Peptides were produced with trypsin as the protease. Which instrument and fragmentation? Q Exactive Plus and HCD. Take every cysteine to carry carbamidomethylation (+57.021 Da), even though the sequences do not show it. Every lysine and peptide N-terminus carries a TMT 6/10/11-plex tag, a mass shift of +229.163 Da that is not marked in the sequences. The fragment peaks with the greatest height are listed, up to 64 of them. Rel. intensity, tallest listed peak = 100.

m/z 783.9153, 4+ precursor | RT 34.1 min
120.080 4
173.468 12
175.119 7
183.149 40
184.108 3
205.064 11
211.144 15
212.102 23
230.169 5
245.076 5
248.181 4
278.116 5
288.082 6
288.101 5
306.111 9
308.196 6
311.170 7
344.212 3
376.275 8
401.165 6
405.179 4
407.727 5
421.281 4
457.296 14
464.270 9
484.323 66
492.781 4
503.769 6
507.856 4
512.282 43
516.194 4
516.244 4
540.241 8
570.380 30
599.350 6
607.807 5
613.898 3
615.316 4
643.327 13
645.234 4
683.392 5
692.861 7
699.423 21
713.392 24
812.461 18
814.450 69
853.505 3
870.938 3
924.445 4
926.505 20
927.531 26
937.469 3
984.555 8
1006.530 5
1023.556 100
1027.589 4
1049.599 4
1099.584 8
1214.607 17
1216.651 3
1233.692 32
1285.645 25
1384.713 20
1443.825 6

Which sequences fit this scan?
{"NLIEDLGDDAVM[Oxidation]GTPIPIPNVNDPVLR": "99%"}

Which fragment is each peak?
175.119 y(1) +R, 484.323 y(4) +PVL, 599.350 y(5) +D, 713.392 y(6) +N, 812.461 y(7) +V, 926.505 y(8) +N, 1023.556 y(9) +P, 512.282 y(9) 2+, 1233.692 y(11) +PI, 1443.825 y(13) +PI, 344.212 b(1) +N, 457.296 b(2) +L, 570.380 b(3) +I, 699.423 b(4) +E, 814.450 b(5) +D, 927.531 b(6) +L, 984.555 b(7) +G, 1099.584 b(8) +D, 1214.607 b(9) +D, 1285.645 b(10) +A, 1384.713 b(11) +V, 1006.530 y(9)-NH3, 503.769 y(9)-NH3 2+, 183.149 int. PI-CO, 184.108 int. PN-CO, 205.064 int. M[Oxidation]G, 211.144 int. PI, 212.102 int. PN, 245.076 int. ED, 288.082 int. GDD, 288.101 int. M[Oxidation]GT-H2O, 306.111 int. M[Oxidation]GT, 308.196 int. PIP, 311.170 int. PNV, 401.165 int. DLGD, 405.179 int. VM[Oxidation]GT, 421.281 int. PIPI, 540.241 int. PNVND, 230.169 tag ion